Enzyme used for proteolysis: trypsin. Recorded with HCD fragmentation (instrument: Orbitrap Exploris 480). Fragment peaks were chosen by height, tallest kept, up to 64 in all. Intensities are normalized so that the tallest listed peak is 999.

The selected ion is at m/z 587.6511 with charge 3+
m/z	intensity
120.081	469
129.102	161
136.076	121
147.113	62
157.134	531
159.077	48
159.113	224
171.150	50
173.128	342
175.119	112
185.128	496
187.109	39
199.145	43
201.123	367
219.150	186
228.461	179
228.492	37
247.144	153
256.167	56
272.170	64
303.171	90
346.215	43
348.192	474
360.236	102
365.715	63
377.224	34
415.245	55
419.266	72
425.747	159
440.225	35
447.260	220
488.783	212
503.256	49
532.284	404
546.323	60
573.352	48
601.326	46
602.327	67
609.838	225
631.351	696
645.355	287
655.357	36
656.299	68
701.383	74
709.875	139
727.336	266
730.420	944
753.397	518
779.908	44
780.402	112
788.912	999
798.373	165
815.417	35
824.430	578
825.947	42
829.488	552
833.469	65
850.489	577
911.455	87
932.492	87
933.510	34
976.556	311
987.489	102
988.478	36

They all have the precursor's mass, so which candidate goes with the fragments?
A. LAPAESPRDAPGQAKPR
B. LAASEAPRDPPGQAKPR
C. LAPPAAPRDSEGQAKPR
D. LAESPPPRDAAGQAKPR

B, i.e. LAASEAPRDPPGQAKPR. b and y ions with a match: 6 for A, 14 for B, 6 for C and 5 for D.

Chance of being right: 99%
Peak labels: y1 +R (175.119), y2 +P (272.170), y7(2+) (377.224), y8 +P (850.489), y8(2+) (425.747), y11(2+) +PRD (609.838), y12(2+) +A (645.355), y13(2+) +E (709.875), y14(2+) +S (753.397), y15(2+) +A (788.912), y16(2+) +A (824.430), b2 +LA (185.128), b3 +A (256.167), b9 (911.455), y8-17 (833.469), y11-17(2+) (601.326), y15-18(2+) (779.908), y15-17(2+) (780.402), y16-18(2+) (815.417), a2 (157.134), APRD internal (440.225)